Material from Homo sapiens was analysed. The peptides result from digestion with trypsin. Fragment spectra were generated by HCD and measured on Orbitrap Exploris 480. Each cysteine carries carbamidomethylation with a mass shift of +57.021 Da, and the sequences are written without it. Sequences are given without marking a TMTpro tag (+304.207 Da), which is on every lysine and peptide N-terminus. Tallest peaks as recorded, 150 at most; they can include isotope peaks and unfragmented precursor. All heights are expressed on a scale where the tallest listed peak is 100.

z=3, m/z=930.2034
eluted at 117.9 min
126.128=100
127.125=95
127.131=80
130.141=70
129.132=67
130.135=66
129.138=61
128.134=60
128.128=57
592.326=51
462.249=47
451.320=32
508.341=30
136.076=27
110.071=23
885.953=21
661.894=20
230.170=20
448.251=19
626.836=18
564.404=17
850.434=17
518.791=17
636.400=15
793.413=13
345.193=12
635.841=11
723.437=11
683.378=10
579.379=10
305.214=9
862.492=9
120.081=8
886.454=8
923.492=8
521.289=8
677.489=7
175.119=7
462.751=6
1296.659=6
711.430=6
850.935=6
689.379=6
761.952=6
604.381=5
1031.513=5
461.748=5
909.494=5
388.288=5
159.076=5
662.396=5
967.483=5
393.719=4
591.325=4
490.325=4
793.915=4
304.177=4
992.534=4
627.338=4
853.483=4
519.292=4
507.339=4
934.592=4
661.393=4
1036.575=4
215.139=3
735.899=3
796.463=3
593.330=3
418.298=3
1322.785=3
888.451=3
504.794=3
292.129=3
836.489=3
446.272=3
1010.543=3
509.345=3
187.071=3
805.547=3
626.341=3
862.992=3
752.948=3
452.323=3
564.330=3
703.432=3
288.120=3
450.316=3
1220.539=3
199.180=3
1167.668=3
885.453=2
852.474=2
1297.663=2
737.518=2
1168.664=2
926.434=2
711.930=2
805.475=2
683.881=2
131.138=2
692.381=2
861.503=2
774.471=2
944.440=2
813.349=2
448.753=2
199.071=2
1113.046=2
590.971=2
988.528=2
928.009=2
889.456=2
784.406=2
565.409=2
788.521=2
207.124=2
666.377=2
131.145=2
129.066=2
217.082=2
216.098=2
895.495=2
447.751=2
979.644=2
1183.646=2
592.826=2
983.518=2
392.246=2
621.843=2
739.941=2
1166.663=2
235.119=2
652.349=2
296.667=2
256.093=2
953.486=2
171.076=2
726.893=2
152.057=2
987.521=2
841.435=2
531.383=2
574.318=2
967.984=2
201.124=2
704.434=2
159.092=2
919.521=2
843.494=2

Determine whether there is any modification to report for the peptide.
Nope.

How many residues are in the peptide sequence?
Residues: 16.

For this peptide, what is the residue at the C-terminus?
The residue is lysine (K).

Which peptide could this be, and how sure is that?
KLELDDVTSNMEQIIK [99%]

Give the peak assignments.
m/z 451.320: y(1)
m/z 564.404: y(2)
m/z 677.489: y(3)
m/z 805.547: y(4)
m/z 934.592: y(5)
m/z 737.518: b(1)
m/z 979.644: b(3)
m/z 490.325: b(3)^2
m/z 604.381: b(5)^2
m/z 1322.785: b(6)
m/z 661.894: b(6)^2
m/z 711.430: b(7)^2
m/z 761.952: b(8)^2
m/z 805.475: b(9)^2
m/z 862.492: b(10)^2
m/z 928.009: b(11)^2
m/z 992.534: b(12)^2
m/z 788.521: y(4)-NH3
m/z 752.948: b(8)-H2O^2
m/z 796.463: b(9)-H2O^2
m/z 853.483: b(10)-H2O^2
m/z 983.518: b(12)-H2O^2
m/z 305.214: whole tag
m/z 126.128: reporter ion
m/z 127.125: reporter ion
m/z 127.131: reporter ion
m/z 128.128: reporter ion
m/z 128.134: reporter ion
m/z 129.132: reporter ion
m/z 129.138: reporter ion
m/z 130.135: reporter ion
m/z 130.141: reporter ion
m/z 131.138: reporter ion
m/z 131.145: reporter ion
m/z 452.323: y(1) iso1
m/z 565.409: y(2) iso1
m/z 662.396: b(6)^2 iso1
m/z 711.930: b(7)^2 iso1
m/z 862.992: b(10)^2 iso1

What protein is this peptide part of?
Myosin-6 (MYH6, P13533), residues 1227 to 1242 (shared; other genes: 1).

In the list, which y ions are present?
y1, y2, y3, y4 and y5.